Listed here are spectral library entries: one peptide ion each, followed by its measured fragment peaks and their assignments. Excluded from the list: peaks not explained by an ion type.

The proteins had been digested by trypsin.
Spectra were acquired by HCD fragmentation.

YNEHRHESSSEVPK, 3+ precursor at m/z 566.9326
129.102: 20% "y1-H2O";
136.075: 32% "immonium Y";
147.112: 16% "y1";
226.154: 28% "y2-H2O";
244.165: 100% "y2";
278.114: 10% "b2";
343.232: 12% "y3";
483.713: 12% "b7 2+";
560.931: 9% "precursor-H2O 3+";
646.821: 13% "y11 2+";
669.777: 32% "b11-H2O 2+";
678.782: 83% "b11 2+";
679.283: 100% "b11 2+ isotope";
719.314: 11% "b12-H2O 2+";
728.316: 33% "b12 2+";
728.818: 44% "b12 2+ isotope";
768.368: 17% "y13 2+"
Reliability: confident, 99%